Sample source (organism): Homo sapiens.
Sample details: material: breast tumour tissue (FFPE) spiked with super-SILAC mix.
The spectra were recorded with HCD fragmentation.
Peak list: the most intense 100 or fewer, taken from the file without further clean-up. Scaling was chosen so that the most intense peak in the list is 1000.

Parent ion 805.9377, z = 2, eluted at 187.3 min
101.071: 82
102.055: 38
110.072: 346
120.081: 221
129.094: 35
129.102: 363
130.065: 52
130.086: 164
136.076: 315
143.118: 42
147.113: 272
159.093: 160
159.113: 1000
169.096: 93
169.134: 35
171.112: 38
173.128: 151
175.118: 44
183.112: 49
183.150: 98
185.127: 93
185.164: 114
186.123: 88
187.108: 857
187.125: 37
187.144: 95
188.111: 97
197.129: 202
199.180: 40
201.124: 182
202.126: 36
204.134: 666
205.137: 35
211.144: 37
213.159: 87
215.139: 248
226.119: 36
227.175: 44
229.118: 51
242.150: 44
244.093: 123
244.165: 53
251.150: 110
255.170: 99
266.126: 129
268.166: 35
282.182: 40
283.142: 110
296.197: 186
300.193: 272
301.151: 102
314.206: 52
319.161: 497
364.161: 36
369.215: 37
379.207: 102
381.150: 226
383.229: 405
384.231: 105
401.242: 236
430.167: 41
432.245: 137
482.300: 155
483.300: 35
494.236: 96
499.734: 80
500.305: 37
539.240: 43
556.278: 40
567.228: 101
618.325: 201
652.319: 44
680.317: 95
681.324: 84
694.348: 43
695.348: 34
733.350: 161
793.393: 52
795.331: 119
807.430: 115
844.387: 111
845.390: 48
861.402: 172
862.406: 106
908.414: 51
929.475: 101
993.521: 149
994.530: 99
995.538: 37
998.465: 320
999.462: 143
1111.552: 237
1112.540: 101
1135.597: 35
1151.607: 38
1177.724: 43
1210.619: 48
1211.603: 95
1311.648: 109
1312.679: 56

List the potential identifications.
SVLTVLHQDWLN(deam)GK 99%

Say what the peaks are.
147.113	y1
204.134	y2
319.161	y3
432.245	y4
618.325	y5
733.350	y6
861.402	y7
998.465	y8
499.734	y8(2+)
1111.552	y9
556.278	y9(2+)
1210.619	y10
1311.648	y11
187.108	b2
300.193	b3
401.242	b4
500.305	b5
993.521	b9
129.102	y1-18
130.086	y1-17
186.123	y2-18
301.151	y3-18
844.387	y7-17
169.096	b2-18
282.182	b3-18
383.229	b4-18
482.300	b5-18
159.113	a2
173.128	int. TV-28
183.112	int. TV-18
185.164	int. VL-28
187.144	int. LT-28
197.129	int. LT-18
201.124	int. TV
213.159	int. VL
215.139	int. LT
229.118	int. LN(deam)
244.093	int. QD
251.150	int. LH
266.126	int. HQ
296.197	int. VLT-18
314.206	int. VLT
379.207	int. LHQ
381.150	int. HQD
494.236	int. LHQD
567.228	int. HQDW
101.071	imm. Q
110.072	imm. H
159.093	imm. W
188.111	b2 13C
202.126	int. TV 13C
205.137	y2 13C
384.231	b4-18 13C
483.300	b5-18 13C
845.390	y7-17 13C
862.406	y7 13C
994.530	b9 13C
995.538	b9 13C2
999.462	y8 13C

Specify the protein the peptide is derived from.
Immunoglobulin gamma-1 heavy chain (P0DOX5), residues 306 to 319; the same sequence is also encoded elsewhere (other genes: 3).